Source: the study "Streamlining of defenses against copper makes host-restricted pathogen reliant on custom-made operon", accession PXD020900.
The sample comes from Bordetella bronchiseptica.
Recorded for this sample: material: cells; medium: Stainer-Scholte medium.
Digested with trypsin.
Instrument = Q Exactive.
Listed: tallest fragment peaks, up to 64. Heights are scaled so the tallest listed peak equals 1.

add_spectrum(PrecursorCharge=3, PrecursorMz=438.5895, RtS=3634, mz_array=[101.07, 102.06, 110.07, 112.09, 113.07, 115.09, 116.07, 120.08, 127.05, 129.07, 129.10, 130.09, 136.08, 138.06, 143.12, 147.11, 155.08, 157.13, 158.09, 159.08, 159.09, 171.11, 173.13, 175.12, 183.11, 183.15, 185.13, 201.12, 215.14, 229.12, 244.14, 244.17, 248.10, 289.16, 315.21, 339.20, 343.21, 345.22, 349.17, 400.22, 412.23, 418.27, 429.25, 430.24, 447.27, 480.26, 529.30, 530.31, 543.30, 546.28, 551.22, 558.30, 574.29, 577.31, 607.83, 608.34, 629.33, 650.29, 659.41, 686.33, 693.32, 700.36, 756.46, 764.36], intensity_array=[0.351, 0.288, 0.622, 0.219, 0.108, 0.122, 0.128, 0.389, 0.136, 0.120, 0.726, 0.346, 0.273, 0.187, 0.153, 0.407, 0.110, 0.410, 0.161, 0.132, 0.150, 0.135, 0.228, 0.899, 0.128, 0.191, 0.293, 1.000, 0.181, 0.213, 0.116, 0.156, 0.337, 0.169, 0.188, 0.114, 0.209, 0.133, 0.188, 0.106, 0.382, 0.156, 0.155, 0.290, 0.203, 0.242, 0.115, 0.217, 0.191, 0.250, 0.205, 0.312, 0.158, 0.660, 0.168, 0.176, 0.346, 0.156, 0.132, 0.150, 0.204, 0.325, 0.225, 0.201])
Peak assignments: 147.11: y1 | 418.27: y4 | 659.41: y6 | 756.46: y7 | 244.14: b2 | 343.21: b3 | 430.24: b4 | 558.30: b5 | 129.10: y1-H2O | 130.09: y1-NH3 | 201.12: y4-NH3²⁺ | 529.30: y5-NH3 | 412.23: b4-H2O | 315.21: a3 | 530.31: a5 | 339.20: internal-QPL | 101.07: imm. Q | 112.09: imm. R-NH3
Top candidate: RSVSQPLQTGIK, 99%
Mods: none
Matched intensity: 34%
Species: Bordetella bronchiseptica
Order taken from the database: R1-S2, L7-Q8, T9-I11